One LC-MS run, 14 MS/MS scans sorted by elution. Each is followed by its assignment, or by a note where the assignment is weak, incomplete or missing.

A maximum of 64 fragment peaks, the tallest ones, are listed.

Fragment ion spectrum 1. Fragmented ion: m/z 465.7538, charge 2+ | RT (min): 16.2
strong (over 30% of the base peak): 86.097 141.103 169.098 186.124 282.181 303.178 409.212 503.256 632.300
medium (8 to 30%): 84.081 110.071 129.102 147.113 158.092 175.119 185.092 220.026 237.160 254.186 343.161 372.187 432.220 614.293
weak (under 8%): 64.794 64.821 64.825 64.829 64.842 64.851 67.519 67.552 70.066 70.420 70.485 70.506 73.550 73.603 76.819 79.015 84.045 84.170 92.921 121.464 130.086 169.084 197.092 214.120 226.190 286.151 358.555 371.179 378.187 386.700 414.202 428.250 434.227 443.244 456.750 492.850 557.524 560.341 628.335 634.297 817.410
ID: LK[Carbamidomethyl]EAEQR (favoured, 75%); or something unlisted (outside chance, 25%)
Precursor neutral mass: 929.493 Da
Identified fragments:
- y_1+, 175.12
- y_2+, 303.18
- y_3+, 432.22
- y_4+, 503.26
- y_5+, 632.30
- y_6+, 817.41
- y_6++, 409.21
- b_3+, 428.25
- b_5+, 628.34
- y_1-NH3+, 158.09
- y_2-NH3+, 286.15
- y_5-H2O+, 614.29
- b_2-NH3+, 282.18
- p-H2O++, 456.75
- imm. E-H2O, 84.05
- imm. L/I, 86.10

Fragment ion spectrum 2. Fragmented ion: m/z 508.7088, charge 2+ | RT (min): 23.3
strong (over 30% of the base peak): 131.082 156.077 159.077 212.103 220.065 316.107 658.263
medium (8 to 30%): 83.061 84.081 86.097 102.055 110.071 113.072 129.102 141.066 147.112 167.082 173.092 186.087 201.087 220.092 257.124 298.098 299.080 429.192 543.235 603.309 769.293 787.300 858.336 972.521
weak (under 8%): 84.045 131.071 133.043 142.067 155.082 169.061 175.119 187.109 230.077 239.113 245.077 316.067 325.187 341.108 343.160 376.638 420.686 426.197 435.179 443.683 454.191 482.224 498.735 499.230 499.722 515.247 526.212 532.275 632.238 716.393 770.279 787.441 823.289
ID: ASAEDNLC[Carbamidomethyl]H (secure, 99%)
Monoisotopic mass: 1015.4029 Da
Cleavages seen: 7 of 8
Taxon: Drosophila melanogaster
Precursor neutral mass: 1015.403 Da
Peptide ends: one end was not made by the enzyme
Identified fragments:
- y_1+, 156.08
- y_2+, 316.11
- y_3+, 429.19
- y_4+, 543.24
- y_5+, 658.26
- y_6+, 787.30
- y_7+, 858.34
- b_2+, 159.08
- y_2-H2O+, 298.10
- y_4-NH3+, 526.21
- y_6-H2O+, 769.29
- y_6-NH3+, 770.28
- b_2-H2O+, 141.07
- b_3-H2O+, 212.10
- a_2+, 131.08
- AE-CO internal, 173.09
- AE internal, 201.09
- DN internal, 230.08
- ED internal, 245.08
- DNL internal, 343.16
- imm. E-H2O, 84.05
- imm. L/I, 86.10
- imm. E, 102.06
- imm. H, 110.07
- imm. C(cam), 133.04

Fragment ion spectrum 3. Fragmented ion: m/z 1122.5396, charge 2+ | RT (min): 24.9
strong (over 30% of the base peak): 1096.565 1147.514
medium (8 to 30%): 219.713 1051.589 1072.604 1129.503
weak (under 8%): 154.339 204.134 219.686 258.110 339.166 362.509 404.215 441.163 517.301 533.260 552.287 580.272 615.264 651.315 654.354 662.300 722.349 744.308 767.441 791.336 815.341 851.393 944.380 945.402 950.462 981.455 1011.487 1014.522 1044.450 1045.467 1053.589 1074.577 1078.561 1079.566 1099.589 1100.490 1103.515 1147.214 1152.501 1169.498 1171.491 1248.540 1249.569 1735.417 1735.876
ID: unidentified
Precursor neutral mass: 2243.065 Da

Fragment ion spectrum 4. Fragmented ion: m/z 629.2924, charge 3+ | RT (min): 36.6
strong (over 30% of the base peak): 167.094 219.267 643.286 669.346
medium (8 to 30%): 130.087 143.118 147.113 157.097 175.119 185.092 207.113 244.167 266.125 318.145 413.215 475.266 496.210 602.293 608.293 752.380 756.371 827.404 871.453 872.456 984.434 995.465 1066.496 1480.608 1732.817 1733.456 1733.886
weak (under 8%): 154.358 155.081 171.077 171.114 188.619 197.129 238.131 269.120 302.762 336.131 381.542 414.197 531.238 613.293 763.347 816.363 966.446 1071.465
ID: H[Carbamidomethyl]ATEFLANEM[Oxidation]GHSVNR (uncertain, 55%); or [Carbamidomethyl]-HATEFLANEM[Oxidation]GHSVNR (outside chance, 15%); or something unlisted (outside chance, 30%)
The doubt is over which residue is modified.
Precursor neutral mass: 1884.855 Da
Identified fragments (first sequence):
- y_1+, 175.12
- y_4+, 475.27
- y_4++, 238.13
- y_6+, 669.35
- b_2+, 266.13
- b_4+, 496.21
- b_5+, 643.29
- b_6+, 756.37
- b_7+, 827.40
- y_7-CH4SO+, 752.38
- y_9-CH4SO+, 995.47
- y_11-H2O++, 613.29
- b_13-H2O+, 1480.61
- a_1+, 167.09

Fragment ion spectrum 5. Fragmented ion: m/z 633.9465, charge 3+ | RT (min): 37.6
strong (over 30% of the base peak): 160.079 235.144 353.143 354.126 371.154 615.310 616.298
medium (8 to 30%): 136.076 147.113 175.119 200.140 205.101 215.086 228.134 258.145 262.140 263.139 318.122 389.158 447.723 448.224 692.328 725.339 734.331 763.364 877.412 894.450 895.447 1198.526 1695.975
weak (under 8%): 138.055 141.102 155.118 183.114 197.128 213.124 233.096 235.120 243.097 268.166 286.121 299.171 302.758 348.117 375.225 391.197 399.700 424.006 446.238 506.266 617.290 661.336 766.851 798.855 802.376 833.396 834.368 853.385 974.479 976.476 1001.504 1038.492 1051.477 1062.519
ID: MTAM[Oxidation]DNASK[Carbamidomethyl]NAGEMIDK (favoured, 75%); or something unlisted (outside chance, 25%)
Precursor neutral mass: 1898.818 Da
Identified fragments:
- y_1+, 147.11
- y_2+, 262.14
- y_3+, 375.23
- y_4+, 506.27
- y_6+, 692.33
- y_7+, 763.36
- y_8+, 877.41
- y_9+, 1062.52
- y_13++, 725.34
- y_14++, 798.86
- y_15++, 834.37
- b_2+, 233.10
- y_5-H2O+, 617.29
- y_14-CH4SO++, 766.85
- y_15-CH4SO++, 802.38
- b_2-H2O+, 215.09
- b_3-H2O+, 286.12
- a_2+, 205.10

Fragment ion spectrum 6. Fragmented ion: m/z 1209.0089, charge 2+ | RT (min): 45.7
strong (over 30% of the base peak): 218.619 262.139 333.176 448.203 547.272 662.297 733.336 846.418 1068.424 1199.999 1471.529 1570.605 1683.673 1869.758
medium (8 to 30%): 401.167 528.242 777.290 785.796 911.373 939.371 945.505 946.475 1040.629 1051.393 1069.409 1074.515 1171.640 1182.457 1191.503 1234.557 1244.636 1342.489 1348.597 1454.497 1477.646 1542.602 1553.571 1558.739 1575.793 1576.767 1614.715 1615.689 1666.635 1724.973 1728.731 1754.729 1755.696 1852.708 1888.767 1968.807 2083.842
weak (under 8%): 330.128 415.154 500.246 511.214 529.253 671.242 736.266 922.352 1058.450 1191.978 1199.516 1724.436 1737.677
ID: GNENLC[Carbamidomethyl]NHENC[Carbamidomethyl]EVIADVDADK picked at isotope +1 (secure, 99%)
Monoisotopic mass: 2415.0067 Da
Cleavages seen: 17 of 20
Taxon: Drosophila melanogaster
Precursor neutral mass: 2416.003 Da (M+1 peak)
Identified fragments:
- y_2+, 262.14
- y_3+, 333.18
- y_4+, 448.20
- y_5+, 547.27
- y_6+, 662.30
- y_7+, 733.34
- y_8+, 846.42
- y_10+, 1074.52
- y_11+, 1234.56
- y_12+, 1348.60
- y_13+, 1477.65
- y_14+, 1614.72
- y_15+, 1728.73
- y_16+, 1888.77
- y_18++, 1058.45
- b_4+, 415.15
- b_5+, 528.24
- b_8+, 939.37
- b_9+, 1068.42
- b_10+, 1182.46
- b_11+, 1342.49
- b_12+, 1471.53
- b_12++, 736.27
- b_13+, 1570.61
- b_13++, 785.80
- b_14+, 1683.67
- b_15+, 1754.73
- b_16+, 1869.76
- b_17+, 1968.81
- b_18+, 2083.84
- y_5-H2O+, 529.25
- b_5-NH3+, 511.21
- b_6-NH3+, 671.24
- b_8-NH3+, 922.35
- b_9-NH3+, 1051.39
- b_12-NH3+, 1454.50
- b_13-NH3+, 1553.57
- b_13-NH3++, 777.29
- b_14-NH3+, 1666.64
- b_15-NH3+, 1737.68
- b_16-NH3+, 1852.71
- a_5+, 500.25
- a_8+, 911.37
- a_13+, 1542.60
- p-H2O++, 1199.52
- p-NH3++, 1200.00
- DVD internal, 330.13
- ADVD internal, 401.17

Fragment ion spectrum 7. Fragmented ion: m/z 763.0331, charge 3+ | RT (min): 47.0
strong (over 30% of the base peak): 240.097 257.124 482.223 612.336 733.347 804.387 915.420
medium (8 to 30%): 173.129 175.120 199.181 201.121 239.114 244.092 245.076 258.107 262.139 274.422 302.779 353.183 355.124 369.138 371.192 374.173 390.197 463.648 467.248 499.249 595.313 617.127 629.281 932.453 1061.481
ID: ILQQEIQQDEEQASQQQDK picked at isotope +1 (probable, 85%); or something unlisted (outside chance, 15%)
Monoisotopic mass: 2285.0771 Da
Cleavages seen: 7 of 18
Taxon: Drosophila melanogaster
Precursor neutral mass: 2286.077 Da (M+1 peak)
Identified fragments:
- y_2+, 262.14
- y_3+, 390.20
- y_6+, 733.35
- y_7+, 804.39
- y_8+, 932.45
- y_9+, 1061.48
- b_5+, 612.34
- y_5-NH3+, 629.28
- y_8-NH3+, 915.42
- b_5-NH3+, 595.31
- a_2+, 199.18
- QE-H2O internal, 240.10
- QD internal, 244.09
- DE internal, 245.08
- QQ internal, 257.12
- QE internal, 258.11
- QEI-H2O internal, 353.18
- QEI internal, 371.19
- LQQE internal, 499.25

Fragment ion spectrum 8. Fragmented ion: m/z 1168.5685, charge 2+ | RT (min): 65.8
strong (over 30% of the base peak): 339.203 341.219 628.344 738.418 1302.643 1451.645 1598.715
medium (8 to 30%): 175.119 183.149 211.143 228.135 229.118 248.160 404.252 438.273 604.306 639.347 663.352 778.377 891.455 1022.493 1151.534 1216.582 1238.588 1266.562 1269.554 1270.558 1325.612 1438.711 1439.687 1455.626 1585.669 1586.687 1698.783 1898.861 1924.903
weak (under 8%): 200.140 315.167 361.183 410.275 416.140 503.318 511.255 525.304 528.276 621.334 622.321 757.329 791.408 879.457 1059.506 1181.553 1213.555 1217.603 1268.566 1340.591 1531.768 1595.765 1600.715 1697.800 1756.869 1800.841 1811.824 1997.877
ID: PIQVSNVFGQDEMIDC[Carbamidomethyl]VGVTK (secure, 99%)
Monoisotopic mass: 2335.1188 Da
Cleavages seen: 16 of 20
Precursor neutral mass: 2335.122 Da
Identified fragments:
- y_2+, 248.16
- y_4+, 404.25
- y_5+, 503.32
- y_6+, 663.35
- y_7+, 778.38
- y_8+, 891.46
- y_9+, 1022.49
- y_10+, 1151.53
- y_11+, 1266.56
- y_13+, 1451.65
- y_14+, 1598.72
- y_15+, 1697.80
- y_16+, 1811.82
- y_17+, 1898.86
- b_2+, 211.14
- b_3+, 339.20
- b_4+, 438.27
- b_5+, 525.30
- b_6+, 639.35
- b_7+, 738.42
- b_6-H2O+, 621.33
- b_6-NH3+, 622.32
- a_2+, 183.15
- a_4+, 410.28
- QV-CO internal, 200.14
- QV internal, 228.14
- ID internal, 229.12
- QVS internal, 315.17
- IQV internal, 341.22

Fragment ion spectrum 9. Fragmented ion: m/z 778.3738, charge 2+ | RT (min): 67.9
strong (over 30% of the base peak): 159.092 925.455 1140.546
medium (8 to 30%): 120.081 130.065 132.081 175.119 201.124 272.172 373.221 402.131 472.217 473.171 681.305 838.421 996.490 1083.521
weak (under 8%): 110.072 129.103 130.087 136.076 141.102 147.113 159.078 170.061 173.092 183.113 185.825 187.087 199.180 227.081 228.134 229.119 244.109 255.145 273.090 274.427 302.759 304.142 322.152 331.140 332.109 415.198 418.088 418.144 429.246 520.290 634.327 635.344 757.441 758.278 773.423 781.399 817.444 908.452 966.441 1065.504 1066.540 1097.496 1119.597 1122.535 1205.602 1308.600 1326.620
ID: DLWGSASGFNFTPR picked at isotope +1 (secure, 99%)
Monoisotopic mass: 1553.7263 Da
Cleavages seen: 12 of 13
Taxon: Drosophila melanogaster
Precursor neutral mass: 1554.733 Da (M+1 peak)
Identified fragments:
- y_1+, 175.12
- y_2+, 272.17
- y_3+, 373.22
- y_4+, 520.29
- y_5+, 634.33
- y_6+, 781.40
- y_7+, 838.42
- y_8+, 925.46
- y_9+, 996.49
- y_10+, 1083.52
- y_11+, 1140.55
- y_12+, 1326.62
- b_2+, 229.12
- b_3+, 415.20
- b_4+, 472.22
- y_2-NH3+, 255.15
- y_10-H2O+, 1065.50
- y_11-H2O+, 1122.54
- a_2+, 201.12
- SA internal, 159.08
- WG internal, 244.11
- WGS internal, 331.14
- imm. F, 120.08
- imm. W, 159.09

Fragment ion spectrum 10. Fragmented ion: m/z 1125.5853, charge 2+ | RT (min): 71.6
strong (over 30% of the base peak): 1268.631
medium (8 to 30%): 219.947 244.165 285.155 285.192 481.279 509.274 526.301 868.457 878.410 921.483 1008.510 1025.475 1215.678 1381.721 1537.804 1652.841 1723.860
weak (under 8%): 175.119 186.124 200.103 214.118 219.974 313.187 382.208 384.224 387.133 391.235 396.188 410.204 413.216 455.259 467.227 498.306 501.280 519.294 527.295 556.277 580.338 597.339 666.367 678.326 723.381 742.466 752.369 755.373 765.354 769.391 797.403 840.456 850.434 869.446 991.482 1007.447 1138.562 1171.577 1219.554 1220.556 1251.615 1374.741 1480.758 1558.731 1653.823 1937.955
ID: AAGINVADGVIPYSPTGFQFPK picked at isotope +1 (secure, 99%)
Monoisotopic mass: 2248.1528 Da
Cleavages seen: 16 of 21
Precursor neutral mass: 2249.156 Da (M+1 peak)
Identified fragments:
- y_2+, 244.17
- y_3+, 391.24
- y_4+, 519.29
- y_5+, 666.37
- y_6+, 723.38
- y_8+, 921.48
- y_9+, 1008.51
- y_10+, 1171.58
- y_11+, 1268.63
- y_12+, 1381.72
- y_13+, 1480.76
- y_14+, 1537.80
- y_15+, 1652.84
- y_16+, 1723.86
- b_3+, 200.10
- b_4+, 313.19
- b_6+, 526.30
- b_7+, 597.34
- b_9+, 769.39
- b_10+, 868.46
- y_4-H2O+, 501.28
- y_9-NH3+, 991.48
- y_11-NH3+, 1251.62
- b_5-NH3+, 410.20
- b_6-NH3+, 509.27
- b_9-NH3+, 752.37
- b_10-H2O+, 850.43
- a_4+, 285.19
- a_6+, 498.31
- a_10+, 840.46
- NV-CO internal, 186.12
- NV internal, 214.12
- GIN internal, 285.16
- GINV internal, 384.22
- PTGFQF internal, 678.33

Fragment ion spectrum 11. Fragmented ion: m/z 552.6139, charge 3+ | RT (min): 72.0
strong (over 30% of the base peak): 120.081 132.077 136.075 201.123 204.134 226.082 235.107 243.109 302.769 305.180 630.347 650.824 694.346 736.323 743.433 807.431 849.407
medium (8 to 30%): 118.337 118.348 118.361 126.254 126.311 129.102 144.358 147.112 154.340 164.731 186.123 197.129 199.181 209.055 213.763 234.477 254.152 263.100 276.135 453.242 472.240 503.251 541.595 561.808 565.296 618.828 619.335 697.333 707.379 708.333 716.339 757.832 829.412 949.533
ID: NQIDTAALIEM[Oxidation]LTGK plus a sodium ion in place of a proton (+21.982 Da), site not determined (probable, 90%)
Precursor neutral mass: 1654.820 Da
Identified fragments:
- y_1+, 147.11
- y_2+, 204.13
- y_3+, 305.18
- y_5+, 565.30
- y_6+, 694.35
- y_7+, 807.43
- y_12++, 650.82
- b_2+, 243.11
- b_7+, 736.32
- b_8+, 849.41
- y_1-H2O+, 129.10
- y_2-H2O+, 186.12
- y_4-NH3++, 201.12
- y_6-CH4SO+, 630.35
- y_7-CH4SO+, 743.43
- y_12-CH4SO++, 618.83
- b_2-NH3+, 226.08
- a_7+, 708.33
- LIEM[Oxidation] internal, 503.25
- y_12-CH4SO++ M+1, 619.34

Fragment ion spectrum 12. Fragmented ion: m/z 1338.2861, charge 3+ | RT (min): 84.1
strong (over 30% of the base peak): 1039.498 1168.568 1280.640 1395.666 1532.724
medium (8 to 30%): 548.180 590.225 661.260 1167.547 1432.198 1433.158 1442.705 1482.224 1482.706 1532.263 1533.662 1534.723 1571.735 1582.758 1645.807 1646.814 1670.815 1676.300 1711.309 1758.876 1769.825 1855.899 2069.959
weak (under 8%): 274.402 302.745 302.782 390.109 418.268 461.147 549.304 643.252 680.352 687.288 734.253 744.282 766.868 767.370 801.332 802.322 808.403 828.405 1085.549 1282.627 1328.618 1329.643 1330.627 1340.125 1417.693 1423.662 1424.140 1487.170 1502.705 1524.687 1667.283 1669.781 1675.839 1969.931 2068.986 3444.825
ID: LSNC[Carbamidomethyl]DAWTTVADNIDHEFYLLHDLQPNTNYQFR picked at isotope +2 (probable, 85%); or something unlisted (outside chance, 15%)
Monoisotopic mass: 4009.8330 Da
Cleavages seen: 12 of 32
Taxon: Drosophila melanogaster
Precursor neutral mass: 4011.836 Da (M+2 peak)
Identified fragments:
- y_6+, 828.41
- y_8+, 1039.50
- y_9+, 1167.55
- y_10+, 1280.64
- y_11+, 1395.67
- y_12+, 1532.72
- y_12++, 766.87
- y_13+, 1645.81
- y_14+, 1758.88
- y_23++, 1432.20
- y_26++, 1582.76
- y_28++, 1711.31
- b_5+, 590.23
- b_6+, 661.26
- y_21-NH3++, 1330.63
- y_23-NH3++, 1423.66
- y_27-NH3++, 1667.28
- b_6-H2O+, 643.25
- NC[Carbamidomethyl]D internal, 390.11
- NC[Carbamidomethyl]DA internal, 461.15
- y_12++ M+1, 767.37
- y_13+ M+1, 1646.81

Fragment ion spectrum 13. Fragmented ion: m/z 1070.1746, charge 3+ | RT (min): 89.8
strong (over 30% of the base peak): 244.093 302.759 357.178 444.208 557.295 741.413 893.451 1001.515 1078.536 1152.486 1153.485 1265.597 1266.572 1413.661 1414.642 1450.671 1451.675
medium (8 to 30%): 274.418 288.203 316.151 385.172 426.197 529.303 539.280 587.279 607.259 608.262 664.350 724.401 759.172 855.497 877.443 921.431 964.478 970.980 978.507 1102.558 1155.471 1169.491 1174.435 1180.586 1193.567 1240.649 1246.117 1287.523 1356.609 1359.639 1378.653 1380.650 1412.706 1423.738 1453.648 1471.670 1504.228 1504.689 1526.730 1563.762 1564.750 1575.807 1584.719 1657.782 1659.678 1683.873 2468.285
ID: SIDSSLDWSANFVKMLGYDNAPFTELMR picked at isotope +1 (uncertain, 60%); or SIDSSLDWSAN[Deamidated]FVKMLGYDNAPFTELMR (outside chance, 30%)
The 1 Da shift has two readings: isotope or deamidation.
Precursor neutral mass: 3207.502 Da (M+1 peak)
Identified fragments (first sequence):
- y_7+, 893.45
- y_8+, 964.48
- y_9+, 1078.54
- y_10+, 1193.57
- y_11+, 1356.61
- y_12+, 1413.66
- y_13+, 1526.73
- y_14+, 1657.78
- y_23++, 1359.64
- y_26++, 1504.23
- b_3+, 316.15
- b_26++, 1451.68
- b_4-H2O+, 385.17

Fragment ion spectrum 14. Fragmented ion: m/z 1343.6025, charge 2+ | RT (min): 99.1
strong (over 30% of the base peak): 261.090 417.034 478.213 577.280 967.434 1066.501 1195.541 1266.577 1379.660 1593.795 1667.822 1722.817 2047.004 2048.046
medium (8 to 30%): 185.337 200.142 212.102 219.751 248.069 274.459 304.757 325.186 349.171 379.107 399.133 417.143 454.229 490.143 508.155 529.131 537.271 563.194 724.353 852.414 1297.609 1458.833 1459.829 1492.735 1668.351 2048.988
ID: MESC[Carbamidomethyl]MPNLETILAEVDQFVESDK picked at isotope +1 (probable, 90%); or MESC[Carbamidomethyl]MPN[Deamidated]LETILAEVDQFVESDK (outside chance, 10%)
The 1 Da shift has two readings: isotope or deamidation.
Monoisotopic mass: 2684.2020 Da
Cleavages seen: 16 of 22
Taxon: Drosophila melanogaster
Precursor neutral mass: 2685.190 Da (M+1 peak)
Identified fragments (first sequence):
- y_3+, 349.17
- y_4+, 478.21
- y_5+, 577.28
- y_6+, 724.35
- y_7+, 852.41
- y_8+, 967.43
- y_9+, 1066.50
- y_10+, 1195.54
- y_11+, 1266.58
- y_12+, 1379.66
- y_13+, 1492.74
- y_14+, 1593.80
- y_15+, 1722.82
- y_18+, 2047.00
- b_2+, 261.09
- b_4+, 508.16
- b_4-H2O+, 490.14
- PN internal, 212.10
- SC[Carbamidomethyl] internal, 248.07
- PNL internal, 325.19
- SC[Carbamidomethyl]M internal, 379.11
- PNLE internal, 454.23

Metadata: The sample is from Drosophila melanogaster. Experimental condition: material: flight muscle. Proteins were digested with trypsin. Mass spectrometer: Q Exactive HF. Fragmentation method: HCD.